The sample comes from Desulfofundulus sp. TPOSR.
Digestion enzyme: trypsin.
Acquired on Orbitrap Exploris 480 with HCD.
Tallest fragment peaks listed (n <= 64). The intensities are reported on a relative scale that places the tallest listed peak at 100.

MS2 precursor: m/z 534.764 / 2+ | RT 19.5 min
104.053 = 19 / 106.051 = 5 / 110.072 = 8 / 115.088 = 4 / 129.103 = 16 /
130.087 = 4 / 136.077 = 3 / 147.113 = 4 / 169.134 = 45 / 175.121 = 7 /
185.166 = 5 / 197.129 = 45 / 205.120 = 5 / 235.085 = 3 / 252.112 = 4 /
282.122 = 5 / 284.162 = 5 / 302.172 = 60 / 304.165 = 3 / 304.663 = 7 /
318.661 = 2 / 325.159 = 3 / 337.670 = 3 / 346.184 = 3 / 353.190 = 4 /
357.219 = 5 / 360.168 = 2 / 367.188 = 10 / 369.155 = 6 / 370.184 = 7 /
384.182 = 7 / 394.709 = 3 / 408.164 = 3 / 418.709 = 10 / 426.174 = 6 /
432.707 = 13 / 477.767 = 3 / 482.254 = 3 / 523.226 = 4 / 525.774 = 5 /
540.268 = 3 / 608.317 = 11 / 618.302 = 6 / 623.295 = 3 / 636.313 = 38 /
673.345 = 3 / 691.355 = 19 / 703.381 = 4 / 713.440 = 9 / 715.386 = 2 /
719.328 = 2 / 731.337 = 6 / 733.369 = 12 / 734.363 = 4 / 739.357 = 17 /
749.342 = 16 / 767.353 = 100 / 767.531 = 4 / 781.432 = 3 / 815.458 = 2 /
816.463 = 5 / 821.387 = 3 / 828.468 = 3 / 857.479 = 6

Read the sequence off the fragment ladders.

The precursor ion (m/z 534.764, charge 2+) has a neutral mass of 1067.513 Da.

y ladder (C-terminus first), start = water + proton (19.018):
y1 106.051: +87.033 = S
y2 205.120: +99.069 = V
y3 302.172: +97.052 = P
From the end of the y ladder to the whole peptide (MH+): 766.35 = unidentified residues

b-ion ladder, read starting at the N-terminus, from a single proton (1.007):
b(n) 282.122: +281.115 = unidentified residues
b(n) 369.155: +87.033 = S
b(n) 426.174: +57.019 = G
b(n) 523.226: +97.052 = P
b(n) 636.313: +113.087 = L/I
b(n) 767.353: +131.040 = M
From the last b ion to the whole peptide (MH+, less water): 283.16 = unidentified residues

So far the sequence reads [281.115]SGPLMPVS, with masses in place of the unread parts. L = Leu or Ile.

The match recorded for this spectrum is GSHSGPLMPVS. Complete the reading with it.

- GSH: calculated 281.112, observed 281.115
The peptide's calculated mass is 1067.507 Da.

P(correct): 0.99
Explained peaks: 767.35 (b(8)); 302.17 (y(3)); 169.13 (int PV-28); 197.13 (int PV); 636.31 (b(7)); 104.05 (M immonium); 739.36 (a(8)); 749.34 (b(8)-18); 432.71 (b(9)(2+)); 608.32 (a(7)); 110.07 (H immonium); 384.18 (b(8)(2+)); 618.30 (b(7)-18); 426.17 (b(5)); 369.16 (b(4)); 205.12 (y(2)); 106.05 (y(1)); 282.12 (b(3)); 284.16 (y(3)-18); 523.23 (b(6)); 408.16 (b(5)-18); 318.66 (b(7)(2+))